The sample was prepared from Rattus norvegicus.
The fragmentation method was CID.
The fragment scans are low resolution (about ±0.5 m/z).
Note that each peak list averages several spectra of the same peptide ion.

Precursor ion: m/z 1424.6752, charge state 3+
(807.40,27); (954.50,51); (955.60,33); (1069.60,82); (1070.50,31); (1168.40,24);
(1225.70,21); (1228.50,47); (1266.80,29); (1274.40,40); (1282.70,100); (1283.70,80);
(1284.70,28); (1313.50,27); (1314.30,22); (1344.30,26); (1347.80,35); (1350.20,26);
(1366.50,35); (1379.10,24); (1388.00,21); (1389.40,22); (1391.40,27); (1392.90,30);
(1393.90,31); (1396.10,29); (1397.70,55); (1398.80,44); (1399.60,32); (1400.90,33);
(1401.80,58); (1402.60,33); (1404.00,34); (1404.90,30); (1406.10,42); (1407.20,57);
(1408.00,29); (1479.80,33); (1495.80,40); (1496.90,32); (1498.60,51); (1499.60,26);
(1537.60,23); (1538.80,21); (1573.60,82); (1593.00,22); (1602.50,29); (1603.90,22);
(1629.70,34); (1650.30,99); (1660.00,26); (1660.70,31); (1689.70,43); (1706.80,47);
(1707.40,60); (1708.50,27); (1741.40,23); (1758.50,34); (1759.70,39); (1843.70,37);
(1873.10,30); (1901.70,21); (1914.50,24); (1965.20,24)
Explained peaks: 807.40 [y7+], 954.50 [y8+], 1069.60 [y9+], 1168.40 [y10+], 1225.70 [y11+], 1282.70 [y12+], 1397.70 [y13+], 1498.60 [y14+], 1629.70 [y15+], 1347.80 [y24++], 1479.80 [y26++], 1537.60 [y27++], 1650.30 [y29++], 1843.70 [y32++], 1344.30 [y36+++], 1388.00 [b24++], 1495.80 [b26++], 1602.50 [b29++], 1660.00 [b30++], 1389.40 [y25-H2O++], 1379.10 [b24-H2O++ or b24-NH3++], 1706.80 [b15+ or y30++], 955.60 [y8+ isotope], 1070.50 [y9+ isotope], 1398.80 [y13+ isotope], 1499.60 [y14+ isotope]
Proposed sequence: ELGATDC(cam)INPQDYTKPIQEVLQEMTDGGVDFSFEVIGR
Chance of being right: 0.90
PTMs: carbamidomethylation on C7
Theoretical neutral mass: 4271.0039 Da
Source protein: Alcohol dehydrogenase 1 (Adh1, P06757)
Protein's organism: Rattus norvegicus